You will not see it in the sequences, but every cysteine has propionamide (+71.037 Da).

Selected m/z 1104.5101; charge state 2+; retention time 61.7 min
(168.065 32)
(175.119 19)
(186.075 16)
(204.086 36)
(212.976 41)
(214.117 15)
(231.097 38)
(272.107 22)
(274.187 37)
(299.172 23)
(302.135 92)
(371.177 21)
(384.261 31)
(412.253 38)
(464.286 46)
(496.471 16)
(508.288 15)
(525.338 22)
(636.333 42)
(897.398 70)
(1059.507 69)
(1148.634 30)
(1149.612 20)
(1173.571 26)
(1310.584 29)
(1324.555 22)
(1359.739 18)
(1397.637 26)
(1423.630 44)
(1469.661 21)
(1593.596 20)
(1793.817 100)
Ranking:
- TEAIPCVVGDEEVW(+31.99)TSDVR (confidence 35%)
Observed mass: 2207.006 Da
Matched peaks:
(168.065 32) [?]
(175.119 19) [y1]
(186.075 16) [?]
(204.086 36) [?]
(212.976 41) [?]
(214.117 15) [?]
(231.097 38) [b2]
(272.107 22) [?]
(274.187 37) [y2]
(299.172 23) [?]
(302.135 92) [b3]
(371.177 21) [int. PCV]
(384.261 31) [?]
(412.253 38) [?]
(464.286 46) [?]
(496.471 16) [?]
(508.288 15) [?]
(525.338 22) [?]
(636.333 42) [?]
(897.398 70) [y15^2]
(1059.507 69) [?]
(1148.634 30) [?]
(1149.612 20) [?]
(1173.571 26) [?]
(1310.584 29) [?]
(1324.555 22) [y11]
(1359.739 18) [?]
(1397.637 26) [?]
(1423.630 44) [y12]
(1469.661 21) [?]
(1593.596 20) [?]
(1793.817 100) [y15]

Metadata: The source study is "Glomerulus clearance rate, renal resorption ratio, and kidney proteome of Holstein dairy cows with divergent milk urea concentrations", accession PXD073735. Sample species: Bos taurus. The sample: strain: German Holstein; material: kidney cortex and medulla; medium: total mixed ration, 15% crude protein. Digestion protease: trypsin. These spectra were measured on Q Exactive HF.